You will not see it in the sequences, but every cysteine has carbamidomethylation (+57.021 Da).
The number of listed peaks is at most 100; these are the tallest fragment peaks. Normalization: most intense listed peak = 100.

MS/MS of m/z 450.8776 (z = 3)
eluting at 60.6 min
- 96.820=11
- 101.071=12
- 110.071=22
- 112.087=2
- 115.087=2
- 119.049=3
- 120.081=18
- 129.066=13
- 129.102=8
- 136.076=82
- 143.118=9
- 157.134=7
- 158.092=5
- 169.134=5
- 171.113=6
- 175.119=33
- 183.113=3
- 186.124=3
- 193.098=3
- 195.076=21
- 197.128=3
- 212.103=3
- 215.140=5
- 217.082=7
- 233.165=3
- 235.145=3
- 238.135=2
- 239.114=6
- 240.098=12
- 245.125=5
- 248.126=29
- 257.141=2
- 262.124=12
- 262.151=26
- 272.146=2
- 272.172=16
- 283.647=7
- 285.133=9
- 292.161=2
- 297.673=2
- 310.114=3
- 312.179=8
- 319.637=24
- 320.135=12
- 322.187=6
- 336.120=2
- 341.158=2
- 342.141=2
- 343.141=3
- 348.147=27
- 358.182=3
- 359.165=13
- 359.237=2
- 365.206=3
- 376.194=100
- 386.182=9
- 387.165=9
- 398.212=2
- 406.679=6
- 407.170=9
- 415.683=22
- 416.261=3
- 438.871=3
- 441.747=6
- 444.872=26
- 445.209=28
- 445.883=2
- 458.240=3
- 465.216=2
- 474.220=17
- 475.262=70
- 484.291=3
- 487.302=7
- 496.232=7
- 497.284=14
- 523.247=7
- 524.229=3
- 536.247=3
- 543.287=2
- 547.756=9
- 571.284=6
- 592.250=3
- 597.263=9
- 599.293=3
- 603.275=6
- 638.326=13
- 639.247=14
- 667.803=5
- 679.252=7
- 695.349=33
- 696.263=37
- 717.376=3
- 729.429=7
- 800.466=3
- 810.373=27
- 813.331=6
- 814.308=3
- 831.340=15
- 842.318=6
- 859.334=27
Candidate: QQFHDGYVNSR 0.99
Modifications: none | Chemical formula: C58H83N19O19 | Mass error: -0.2 ppm | Neutral mass: 1349.611 Da
Marked peaks: a1 (101.07); immonium H (110.07); immonium R-NH3 (112.09); immonium F (120.08); immonium Y (136.08); y1-NH3 (158.09); y1 (175.12); y4^2+ (238.14); b2-H2O (239.11); b2-NH3 (240.10); y2-NH3 (245.13); FH-CO internal (257.14); b4-H2O^2+ (262.12); y2 (262.15); FH internal (285.13); HDG internal (310.11); b5-H2O^2+ (319.64); DGY internal (336.12); b6-H2O^2+ (348.15); y3-H2O (358.18); y3-NH3 (359.17); y3 (376.19); b3-H2O (386.18); b3-NH3 (387.17); precursor-H2O^3+ (444.87); precursor-H2O^3+ 13C (445.21); y4-NH3 (458.24); y8-H2O^2+ (465.22); y8^2+ (474.22); y4 (475.26); b4-H2O (523.25); b4-NH3 (524.23); y9^2+ (547.76); y10-NH3^2+ (603.28); y5 (638.33); b5-NH3 (639.25); y6 (695.35); y7 (810.37); b7-NH3 (859.33)

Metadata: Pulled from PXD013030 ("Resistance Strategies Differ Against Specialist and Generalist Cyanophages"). Proteins extracted in 2% SDC with sonication, reduced, alkylated and digested twice with trypsin, desalted on C18 tips; label-free reverse-phase nanoLC (180 min gradient) on a Q Exactive Plus, positive mode, top-10 HCD. Sample conditions: organism: Synechococcus; treatment: uninfected. Digestion: trypsin. Fragmented by HCD.